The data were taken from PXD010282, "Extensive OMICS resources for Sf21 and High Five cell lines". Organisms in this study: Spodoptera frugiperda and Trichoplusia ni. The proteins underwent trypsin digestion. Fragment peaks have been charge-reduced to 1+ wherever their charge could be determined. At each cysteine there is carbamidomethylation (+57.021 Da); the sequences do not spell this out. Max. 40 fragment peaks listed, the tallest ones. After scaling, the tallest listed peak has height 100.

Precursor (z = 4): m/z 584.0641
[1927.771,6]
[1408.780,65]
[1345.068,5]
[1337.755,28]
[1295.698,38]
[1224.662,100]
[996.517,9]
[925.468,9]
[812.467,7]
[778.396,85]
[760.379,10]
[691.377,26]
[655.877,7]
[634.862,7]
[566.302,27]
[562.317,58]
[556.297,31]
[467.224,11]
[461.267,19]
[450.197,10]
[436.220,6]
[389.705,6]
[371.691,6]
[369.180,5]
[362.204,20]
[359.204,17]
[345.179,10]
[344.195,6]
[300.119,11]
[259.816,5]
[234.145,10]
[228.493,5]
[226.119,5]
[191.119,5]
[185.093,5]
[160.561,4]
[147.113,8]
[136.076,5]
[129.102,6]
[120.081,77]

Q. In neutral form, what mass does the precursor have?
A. From (m/z − 1.00728) × 4 we get 2332.227 Da.

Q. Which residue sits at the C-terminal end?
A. That is lysine (K).

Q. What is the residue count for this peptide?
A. Residue count: 21.

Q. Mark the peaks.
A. 147.11 (y1); 234.15 (y2); 362.20 (y3); 461.27 (y4); 562.32 (y5); 778.40 (y7); 389.71 (y7^2); 925.47 (y8); 996.52 (y9); 359.20 (b3); 812.47 (b7); 556.30 (b10^2); 1224.66 (b11); 1337.76 (b12); 1408.78 (b13); 129.10 (y1-H2O); 344.20 (y3-H2O); 345.18 (y3-NH3); 760.38 (y7-H2O); 185.09 (b2-H2O); 300.12 (int(DPS)); 120.08 (imm F)

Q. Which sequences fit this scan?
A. TTRPLKDPSDLIAFSETVQSK
How sure: 0.99
Also possible: none

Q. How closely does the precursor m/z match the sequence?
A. Using the theoretical m/z of 584.0641, one obtains an error of -0.1 ppm.

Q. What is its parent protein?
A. Interleukin-1 receptor-associated kinase 4-like (LOC113500756, A0A7E5W9X9, Trichoplusia ni), residues 167 to 187.